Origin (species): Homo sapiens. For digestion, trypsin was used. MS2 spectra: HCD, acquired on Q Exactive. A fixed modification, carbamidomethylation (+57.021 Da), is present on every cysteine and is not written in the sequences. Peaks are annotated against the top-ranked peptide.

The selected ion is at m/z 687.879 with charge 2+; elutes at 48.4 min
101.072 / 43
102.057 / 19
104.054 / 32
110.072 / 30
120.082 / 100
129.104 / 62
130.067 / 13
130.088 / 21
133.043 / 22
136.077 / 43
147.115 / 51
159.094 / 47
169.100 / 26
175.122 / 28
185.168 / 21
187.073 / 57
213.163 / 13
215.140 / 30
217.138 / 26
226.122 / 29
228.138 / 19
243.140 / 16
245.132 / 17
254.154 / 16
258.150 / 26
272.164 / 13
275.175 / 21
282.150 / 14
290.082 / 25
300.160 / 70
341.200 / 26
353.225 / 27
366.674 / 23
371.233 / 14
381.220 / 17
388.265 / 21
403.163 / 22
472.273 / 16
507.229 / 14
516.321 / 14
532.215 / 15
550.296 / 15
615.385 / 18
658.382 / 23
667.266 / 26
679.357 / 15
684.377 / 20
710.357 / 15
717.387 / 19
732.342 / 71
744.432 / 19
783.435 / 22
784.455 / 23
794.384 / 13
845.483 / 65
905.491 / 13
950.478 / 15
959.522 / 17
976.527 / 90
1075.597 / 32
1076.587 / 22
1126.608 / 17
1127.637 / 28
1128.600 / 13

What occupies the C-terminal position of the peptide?
Lysine, i.e. K.

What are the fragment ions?
- y1, 147.115
- y2, 275.175
- y3, 388.265
- y4, 516.321
- y5, 615.385
- y6, 744.432
- y7, 845.483
- y8, 976.527
- y9, 1075.597
- b2, 187.073
- b3, 300.160
- y1-H2O, 129.104
- y1-NH3, 130.088
- y2-NH3, 258.150
- y3-NH3, 371.233
- b3-H2O, 282.150
- b4-H2O, 381.220
- a1, 102.057
- a3, 272.164
- parent-NH3++, 679.357
- imm. Q, 101.072
- imm. M, 104.054

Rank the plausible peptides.
  EGLVMTEVQIQK	99%

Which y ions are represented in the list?
y1, y2, y3, y4, y5, y6, y7, y8 and y9.

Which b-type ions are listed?
b2 and b3.

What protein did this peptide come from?
GrpE protein homolog 1, mitochondrial (GRPEL1, Q9HAV7), residues 142 to 153.